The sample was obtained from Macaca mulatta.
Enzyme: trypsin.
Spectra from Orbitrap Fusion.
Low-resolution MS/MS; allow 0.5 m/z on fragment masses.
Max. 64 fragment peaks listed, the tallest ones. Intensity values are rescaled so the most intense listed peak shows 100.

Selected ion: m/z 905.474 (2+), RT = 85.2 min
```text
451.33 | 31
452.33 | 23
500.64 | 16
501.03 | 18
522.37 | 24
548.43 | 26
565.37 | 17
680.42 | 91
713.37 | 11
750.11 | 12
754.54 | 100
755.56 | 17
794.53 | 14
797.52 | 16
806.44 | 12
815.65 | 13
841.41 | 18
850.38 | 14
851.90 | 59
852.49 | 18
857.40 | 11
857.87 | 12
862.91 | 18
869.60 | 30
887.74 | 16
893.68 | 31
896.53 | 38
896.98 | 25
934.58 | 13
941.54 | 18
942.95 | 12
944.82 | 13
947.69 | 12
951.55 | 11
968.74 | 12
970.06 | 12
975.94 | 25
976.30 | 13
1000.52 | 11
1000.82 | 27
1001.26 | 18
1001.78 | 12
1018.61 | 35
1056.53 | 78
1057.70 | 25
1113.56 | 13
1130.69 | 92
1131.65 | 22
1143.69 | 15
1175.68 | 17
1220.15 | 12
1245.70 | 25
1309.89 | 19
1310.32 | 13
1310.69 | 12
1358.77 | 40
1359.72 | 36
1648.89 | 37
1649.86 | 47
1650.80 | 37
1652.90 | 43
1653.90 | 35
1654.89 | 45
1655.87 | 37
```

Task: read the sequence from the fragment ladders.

A precursor at m/z 905.474 with charge 2+ means a neutral mass of 1808.933 Da.

y series, C-terminal end first, starting from the mass of water plus a proton (19.018):
y1 451.33: +432.31 = K(+304.21)
y 754.54: +303.21 = a gap that could be F + R, or M(+15.99) + R
y 869.60: +115.06 = D
y 1130.69: +261.09 = a gap that could be C(+57.02) + T, or F + N, or M(+15.99) + N
y 1245.70: +115.01 = D
y 1358.77: +113.07 = L/I
Gap from the last y ion to MH+: 451.17 = F with the terminal +304.21

b series, reading in from the N-terminus, initial value a proton (1.007):
b1 452.33: +451.32 = F with the terminal +304.21
b2 565.37: +113.04 = L/I
b3 680.42: +115.05 = D
b4 794.53: +114.11 = N
b5 941.54: +147.01 = F
b6 1056.53: +114.99 = D
b7 1143.69: +87.16 = S
Whole peptide (MH+, less water) minus the last b ion: 648.24 = residues left unassigned

The complement of y 451.33 lies 215.93 from b 1143.69: a gap that could be D + T, or E + S

The steps fix (tmtpro)-FLDNFDS{215.93}K(tmtpro), where a mass stands for residues that they leave open. L = Leu or Ile.

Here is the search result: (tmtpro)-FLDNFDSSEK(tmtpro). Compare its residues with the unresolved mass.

SE weighs 216.075, for the gap of 215.93.
The peptide's calculated mass is 1808.944 Da.

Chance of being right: 99%
Marked peaks: 451.33 [y1], 452.33 [b1], 548.43 [b2-NH3], 565.37 [b2], 680.42 [b3], 754.54 [y4], 755.56 [y4 13C], 794.53 [b4], 852.49 [y5-NH3], 869.60 [y5], 896.53 [precursor-H2O^2], 941.54 [b5], 1056.53 [b6], 1057.70 [b6 13C], 1130.69 [y7], 1131.65 [y7 13C], 1143.69 [b7], 1245.70 [y8], 1358.77 [y9]